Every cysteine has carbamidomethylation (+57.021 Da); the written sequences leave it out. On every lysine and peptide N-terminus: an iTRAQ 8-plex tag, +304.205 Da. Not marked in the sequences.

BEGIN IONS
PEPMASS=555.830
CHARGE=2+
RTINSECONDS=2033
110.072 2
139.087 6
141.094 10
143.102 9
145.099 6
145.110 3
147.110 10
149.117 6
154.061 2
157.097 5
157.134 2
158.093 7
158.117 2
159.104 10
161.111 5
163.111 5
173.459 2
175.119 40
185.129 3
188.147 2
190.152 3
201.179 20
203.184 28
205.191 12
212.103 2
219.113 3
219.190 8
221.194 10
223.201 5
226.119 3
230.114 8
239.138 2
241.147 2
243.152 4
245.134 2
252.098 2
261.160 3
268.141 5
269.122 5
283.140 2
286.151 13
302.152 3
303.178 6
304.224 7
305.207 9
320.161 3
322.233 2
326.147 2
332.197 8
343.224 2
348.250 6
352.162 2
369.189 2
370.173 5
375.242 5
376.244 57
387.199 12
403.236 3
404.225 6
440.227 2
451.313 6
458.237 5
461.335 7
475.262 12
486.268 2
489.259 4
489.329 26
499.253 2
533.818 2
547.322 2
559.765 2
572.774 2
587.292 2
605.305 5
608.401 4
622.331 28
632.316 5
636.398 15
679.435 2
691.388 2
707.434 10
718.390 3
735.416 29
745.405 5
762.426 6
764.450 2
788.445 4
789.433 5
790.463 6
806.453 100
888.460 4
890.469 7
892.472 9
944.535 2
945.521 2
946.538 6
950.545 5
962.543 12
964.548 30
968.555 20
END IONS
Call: AIFATQR (0.99)
Bond coverage: 6 of 6; Stretches of unproven order: none
Matched peaks: 175.119 y1, 303.178 y2, 404.225 y3, 475.262 y4, 622.331 y5, 735.416 y6, 376.244 b1, 489.329 b2, 636.398 b3, 707.434 b4, 158.093 y1-17, 286.151 y2-17, 387.199 y3-17, 458.237 y4-17, 605.305 y5-17, 718.390 y6-17, 348.250 a1, 461.335 a2, 608.401 a3, 547.322 precursor-17^2+, 302.152 internal FAT-18, 320.161 internal FAT, 332.197 internal IFA

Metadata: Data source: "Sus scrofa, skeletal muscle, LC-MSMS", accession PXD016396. Source organism: Sus scrofa domesticus. Proteolytic enzyme: trypsin. Acquisition details: instrument Orbitrap Fusion, fragmentation HCD.